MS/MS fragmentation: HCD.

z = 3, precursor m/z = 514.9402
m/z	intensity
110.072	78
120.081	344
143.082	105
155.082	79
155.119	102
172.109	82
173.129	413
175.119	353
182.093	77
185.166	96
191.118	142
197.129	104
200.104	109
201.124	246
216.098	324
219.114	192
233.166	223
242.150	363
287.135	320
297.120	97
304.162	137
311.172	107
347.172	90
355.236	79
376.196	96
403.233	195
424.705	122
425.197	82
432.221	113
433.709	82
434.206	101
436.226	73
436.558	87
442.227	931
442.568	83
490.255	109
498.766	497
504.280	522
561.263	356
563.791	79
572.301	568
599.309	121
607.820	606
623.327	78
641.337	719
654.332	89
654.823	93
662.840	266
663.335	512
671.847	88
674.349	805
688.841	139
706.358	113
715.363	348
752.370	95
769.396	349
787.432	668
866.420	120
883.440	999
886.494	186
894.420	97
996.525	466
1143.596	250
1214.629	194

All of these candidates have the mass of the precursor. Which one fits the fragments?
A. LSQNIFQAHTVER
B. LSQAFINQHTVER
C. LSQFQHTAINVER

(B)
Ion matches (b and y): 10 for A, 17 for B and 8 for C.

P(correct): 0.99
Interpreted peaks:
883.440  y7+
442.227  y7++
641.337  y5+
607.820  y10++
572.301  y9++
504.280  y4+
663.335  y11-NH3++
498.766  y8++
996.525  y8+
173.129  a2+
175.119  y1+
769.396  y6+
715.363  y12++
120.081  immonium F
216.098  internal-SQ
287.135  y2-NH3+
662.840  y11-H2O++
1143.596  y9+
201.124  b2+
403.233  y3+
1214.629  y10+
219.114  internal-AF
191.118  internal-AF-CO
304.162  y2+
599.309  y10-NH3++
866.420  y7-NH3+
706.358  y12-H2O++
490.255  y8-NH3++
200.104  internal-QA
311.172  b3-H2O+
434.206  internal-SQAF
376.196  y6-H2O++
752.370  y6-NH3+
347.172  internal-QAF
671.847  y11++
172.109  internal-QA-CO
433.709  y7-NH3++
563.791  y9-NH3++
110.072  immonium H
623.327  y5-H2O+